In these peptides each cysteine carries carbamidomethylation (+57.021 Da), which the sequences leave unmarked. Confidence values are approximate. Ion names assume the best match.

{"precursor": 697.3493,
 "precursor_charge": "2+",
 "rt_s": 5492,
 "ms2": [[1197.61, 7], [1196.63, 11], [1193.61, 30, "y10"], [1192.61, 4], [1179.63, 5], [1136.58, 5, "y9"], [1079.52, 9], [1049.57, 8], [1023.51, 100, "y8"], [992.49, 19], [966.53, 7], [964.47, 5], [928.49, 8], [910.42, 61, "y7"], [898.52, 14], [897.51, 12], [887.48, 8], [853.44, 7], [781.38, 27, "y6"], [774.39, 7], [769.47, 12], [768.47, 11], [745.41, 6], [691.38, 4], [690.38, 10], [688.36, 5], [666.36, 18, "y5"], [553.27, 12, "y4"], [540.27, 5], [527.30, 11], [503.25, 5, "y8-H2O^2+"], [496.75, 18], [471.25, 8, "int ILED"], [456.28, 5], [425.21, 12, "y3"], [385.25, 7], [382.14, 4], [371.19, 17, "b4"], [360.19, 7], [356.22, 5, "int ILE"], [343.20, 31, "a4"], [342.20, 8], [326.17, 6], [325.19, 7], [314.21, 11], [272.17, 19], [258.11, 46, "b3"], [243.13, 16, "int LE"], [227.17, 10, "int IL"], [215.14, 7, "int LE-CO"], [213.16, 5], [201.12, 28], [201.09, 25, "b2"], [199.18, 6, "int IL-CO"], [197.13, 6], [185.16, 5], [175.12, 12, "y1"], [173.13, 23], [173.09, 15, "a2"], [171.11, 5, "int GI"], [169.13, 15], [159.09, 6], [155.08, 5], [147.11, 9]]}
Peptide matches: {"AEGILEDLQSYR": 0.99}
Mods: none
Precursor mass error: -3.2 ppm
Cleavages seen: 9 of 11
Measured neutral mass: 1392.684 Da
Peptide ends: one end was not made by the enzyme
Residues whose order the peaks leave open: A1-E2, S10-Y11

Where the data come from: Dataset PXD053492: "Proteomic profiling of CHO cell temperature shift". Derived from Cricetulus griseus. Conditions of this sample: strain: CHO-K1 (monoclonal antibody producing); material: cells; medium: SFM-II; treatment: temperature shift to 31 °C. Proteins were cut into peptides with trypsin. Data were collected with HCD fragmentation on Orbitrap Eclipse.